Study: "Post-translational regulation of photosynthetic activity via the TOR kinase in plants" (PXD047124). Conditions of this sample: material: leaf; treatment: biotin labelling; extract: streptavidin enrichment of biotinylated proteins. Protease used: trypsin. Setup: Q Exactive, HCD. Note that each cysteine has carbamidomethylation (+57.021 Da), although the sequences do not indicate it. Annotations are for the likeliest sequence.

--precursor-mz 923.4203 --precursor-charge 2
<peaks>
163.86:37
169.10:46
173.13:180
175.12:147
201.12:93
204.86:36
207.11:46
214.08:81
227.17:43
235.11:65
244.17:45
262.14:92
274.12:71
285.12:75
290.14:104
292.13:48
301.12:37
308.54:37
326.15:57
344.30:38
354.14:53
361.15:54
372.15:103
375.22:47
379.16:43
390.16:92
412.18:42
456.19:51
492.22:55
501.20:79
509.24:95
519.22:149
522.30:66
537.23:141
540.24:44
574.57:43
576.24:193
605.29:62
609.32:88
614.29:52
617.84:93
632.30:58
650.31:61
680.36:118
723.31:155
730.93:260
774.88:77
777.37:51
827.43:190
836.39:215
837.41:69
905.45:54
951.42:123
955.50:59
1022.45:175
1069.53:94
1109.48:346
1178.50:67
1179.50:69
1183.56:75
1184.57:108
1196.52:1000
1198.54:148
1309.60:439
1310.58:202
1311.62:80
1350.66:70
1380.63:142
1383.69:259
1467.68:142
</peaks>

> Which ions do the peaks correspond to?
IS-CO internal at 173.13 | y1 at 175.12 | IS internal at 201.12 | a2 at 207.11 | b2 at 235.11 | b3-H2O at 274.12 | y2 at 290.14 | b3 at 292.13 | b4-H2O at 361.15 | b4 at 379.16 | y4-H2O at 501.20 | a6 at 509.24 | y4 at 519.22 | b6 at 537.23 | y5 at 576.24 | b7-H2O at 632.30 | b7 at 650.31 | y6 at 723.31 | y7 at 836.39 | y8 at 951.42 | y9 at 1022.45 | y10 at 1109.48 | y11-H2O at 1178.50 | y11-NH3 at 1179.50 | y11 at 1196.52 | y12 at 1309.60 | y13 at 1380.63 | y14 at 1467.68

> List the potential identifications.
FSGSSAISSADLFGNDDR [near certain, 99%]

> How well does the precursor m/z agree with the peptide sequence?
A theoretical m/z of 923.4161 puts the error at +4.5 ppm.